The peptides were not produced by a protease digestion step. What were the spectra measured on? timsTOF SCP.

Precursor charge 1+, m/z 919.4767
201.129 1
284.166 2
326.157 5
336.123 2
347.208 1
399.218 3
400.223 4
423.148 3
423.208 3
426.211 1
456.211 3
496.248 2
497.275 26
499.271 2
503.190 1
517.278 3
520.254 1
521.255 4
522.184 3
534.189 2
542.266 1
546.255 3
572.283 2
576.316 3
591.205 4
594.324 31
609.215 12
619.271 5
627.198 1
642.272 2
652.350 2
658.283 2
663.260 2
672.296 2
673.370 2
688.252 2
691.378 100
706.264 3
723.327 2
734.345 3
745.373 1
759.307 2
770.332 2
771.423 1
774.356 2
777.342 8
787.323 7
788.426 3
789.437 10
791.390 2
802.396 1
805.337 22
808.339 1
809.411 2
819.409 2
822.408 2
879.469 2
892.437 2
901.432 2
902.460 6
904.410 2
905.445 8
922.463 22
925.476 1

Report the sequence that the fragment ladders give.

A precursor at m/z 919.4767 with charge 1+ means a neutral mass of 918.469 Da.

The y ladder begins at 19.018 (water plus a proton) and is read from the C-terminus:
y? 400.223: +381.205 = an unresolved gap
y? 497.275: +97.052 = P
y? 594.324: +97.049 = P
y? 691.378: +97.054 = P
y? 788.426: +97.048 = P
Interval from the last y ion to the full peptide (MH+): 131.05 = M

b ions read from the N-terminal end; the starting point is a proton (1.007):
b? 326.157: +325.150 = an unresolved gap
b? 423.208: +97.051 = P
b? 520.254: +97.046 = P
b? 745.373: +225.119 = possibly P + Q (order not shown)
b? 802.396: +57.023 = G
Interval from the last b ion to the full peptide (MH+ less H2O): 99.07 = V

Together the steps give MPPPP{225.119}GV, with each open stretch written as its mass.

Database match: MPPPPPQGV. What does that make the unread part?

225.119 Da is PQ, whose residues add up to 225.111.
The whole peptide comes to 918.463 Da, against 918.469 measured.

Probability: 99%
Peak labels: y4 (400.223) | y5 (497.275) | y6 (594.324) | y7 (691.378) | y8 (788.426) | b3 (326.157) | b4 (423.208) | b5 (520.254) | b7 (745.373) | b8 (802.396) | y8-NH3 (771.423) | precursor-NH3 (902.460) | int PPPPQ (517.278)